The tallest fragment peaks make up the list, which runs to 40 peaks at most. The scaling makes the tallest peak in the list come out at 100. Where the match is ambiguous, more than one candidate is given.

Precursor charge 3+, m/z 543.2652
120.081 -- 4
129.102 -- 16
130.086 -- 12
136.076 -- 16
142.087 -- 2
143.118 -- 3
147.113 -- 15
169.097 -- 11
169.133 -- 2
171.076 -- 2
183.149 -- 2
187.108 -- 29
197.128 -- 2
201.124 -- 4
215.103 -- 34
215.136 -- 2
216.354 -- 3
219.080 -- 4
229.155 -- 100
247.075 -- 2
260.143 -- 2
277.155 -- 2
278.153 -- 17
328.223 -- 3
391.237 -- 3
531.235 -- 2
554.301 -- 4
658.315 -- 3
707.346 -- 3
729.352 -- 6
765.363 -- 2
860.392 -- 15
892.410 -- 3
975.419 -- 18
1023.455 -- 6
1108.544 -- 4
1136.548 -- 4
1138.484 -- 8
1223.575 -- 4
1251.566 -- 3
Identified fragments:
m/z 147.113: y1
m/z 278.153: y2
m/z 391.237: y3
m/z 554.301: y4
m/z 707.346: y12^2
m/z 215.103: b2
m/z 129.102: y1-H2O
m/z 130.086: y1-NH3
m/z 260.143: y2-H2O
m/z 187.108: a2
m/z 136.076: imm Y
Interpretation: VDMAGRDLTDYLMK
Reliability: high
PTMs: none
Formula: C69H114N18O23S2
Error: -0.5 ppm
Explained intensity: 40%
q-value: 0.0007

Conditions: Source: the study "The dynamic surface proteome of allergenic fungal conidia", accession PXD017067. The sample: organism: Alternaria alternata; material: resting conidia. The sample was digested using trypsin. Acquisition instrument: Q Exactive.